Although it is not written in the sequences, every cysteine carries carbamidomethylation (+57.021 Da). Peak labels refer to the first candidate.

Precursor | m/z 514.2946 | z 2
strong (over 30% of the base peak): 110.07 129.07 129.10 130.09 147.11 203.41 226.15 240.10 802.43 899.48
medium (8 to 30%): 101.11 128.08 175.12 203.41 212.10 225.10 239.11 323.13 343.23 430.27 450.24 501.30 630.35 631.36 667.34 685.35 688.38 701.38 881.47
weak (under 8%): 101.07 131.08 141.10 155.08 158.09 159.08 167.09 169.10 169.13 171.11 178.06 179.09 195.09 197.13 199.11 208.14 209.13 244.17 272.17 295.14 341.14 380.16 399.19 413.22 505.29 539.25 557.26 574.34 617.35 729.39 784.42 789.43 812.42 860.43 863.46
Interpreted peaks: y1+ at 147.11; y3+ at 343.23; y4+ at 430.27; y5+ at 501.30; y6+ at 630.35; y7+ at 701.38; y8+ at 802.43; y9+ at 899.48; y9++ at 450.24; b2+ at 226.15; b7+ at 685.35; b9+ at 881.47; y1-H2O+ at 129.10; y1-NH3+ at 130.09; y8-H2O+ at 784.42; b2-H2O+ at 208.14; b2-NH3+ at 209.13; b7-H2O+ at 667.34; b9-H2O+ at 863.46; a1+ at 101.11; p-H2O++ at 505.29; internal AS-CO at 131.08; internal AS at 159.08; internal PV-CO at 169.13; internal PT-CO at 171.11; internal PV at 197.13; internal PT at 199.11; internal PTAE at 399.19; internal PTAEAS at 557.26
Suggested sequence: KPTAEASPVK
Posterior probability: 0.99
Modified residues: none
Molecular formula: C45H78N12O15
Monoisotopic mass: 1026.5710 Da
Matched intensity: 59%
Bond coverage: 8 of 9
Protein match: Uncharacterized protein C15orf39 (C15orf39, Q6ZRI6)

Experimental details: Source species: Homo sapiens. Conditions of this sample: strain: U2OS; material: cells; method: Q Exactive HF; fraction: F1. Cleaved with trypsin. Dissociation method: HCD.